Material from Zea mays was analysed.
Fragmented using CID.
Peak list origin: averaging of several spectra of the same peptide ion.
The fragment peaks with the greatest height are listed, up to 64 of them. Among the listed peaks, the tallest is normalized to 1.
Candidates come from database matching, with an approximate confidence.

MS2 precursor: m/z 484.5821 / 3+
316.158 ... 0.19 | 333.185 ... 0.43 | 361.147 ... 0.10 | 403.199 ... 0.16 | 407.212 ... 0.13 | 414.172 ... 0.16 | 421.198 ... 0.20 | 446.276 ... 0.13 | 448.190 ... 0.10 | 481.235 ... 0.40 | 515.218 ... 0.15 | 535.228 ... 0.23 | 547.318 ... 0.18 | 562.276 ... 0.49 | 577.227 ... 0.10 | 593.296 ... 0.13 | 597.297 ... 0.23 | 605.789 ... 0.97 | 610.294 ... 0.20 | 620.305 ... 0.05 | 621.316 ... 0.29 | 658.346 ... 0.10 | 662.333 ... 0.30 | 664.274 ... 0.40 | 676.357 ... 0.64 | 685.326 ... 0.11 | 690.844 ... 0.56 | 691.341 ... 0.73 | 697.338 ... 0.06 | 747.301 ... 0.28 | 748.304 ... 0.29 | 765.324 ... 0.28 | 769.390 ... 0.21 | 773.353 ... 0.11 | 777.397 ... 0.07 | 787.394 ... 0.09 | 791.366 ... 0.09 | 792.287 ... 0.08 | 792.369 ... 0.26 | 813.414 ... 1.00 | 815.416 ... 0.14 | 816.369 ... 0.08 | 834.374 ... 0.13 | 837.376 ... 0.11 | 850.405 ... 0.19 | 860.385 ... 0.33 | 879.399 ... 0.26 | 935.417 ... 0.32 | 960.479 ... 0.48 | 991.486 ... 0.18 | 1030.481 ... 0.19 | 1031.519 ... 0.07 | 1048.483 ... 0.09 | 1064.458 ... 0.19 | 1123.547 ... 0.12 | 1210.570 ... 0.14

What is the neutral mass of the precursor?
1450.724 Da, from (m/z − 1.00728) × 3.

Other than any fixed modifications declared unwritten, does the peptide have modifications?
None.

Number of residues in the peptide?
Length: 12 residues.

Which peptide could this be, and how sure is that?
AGLSYFHETIWK [99%]

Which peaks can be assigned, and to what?
316.158 -> y2-NH3 | 333.185 -> y2 | 407.212 -> y6++ | 414.172 -> FHE internal | 421.198 -> GLSY internal | 446.276 -> y3 | 448.190 -> YFH internal | 481.235 -> HETI internal | 515.218 -> FHET internal | 535.228 -> SYFH internal | 547.318 -> y4 | 562.276 -> y8++ | 577.227 -> YFHE internal | 605.789 -> y9++ | 658.346 -> y5-H2O | 662.333 -> y10++ | 676.357 -> y5 | 690.844 -> y11++ | 691.341 -> y11++ isotope | 813.414 -> y6 | 960.479 -> y7 | 1123.547 -> y8 | 1210.570 -> y9

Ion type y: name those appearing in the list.
y2, y3, y4, y5, y6, y7, y8, y9, y10 and y11.

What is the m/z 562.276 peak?
m/z 562.276 is y8++: the last 8 residues (YFHETIWK), charge 2+.

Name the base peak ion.
m/z 813.414 is due to y6, that is, the last 6 residues (HETIWK), charge 1+.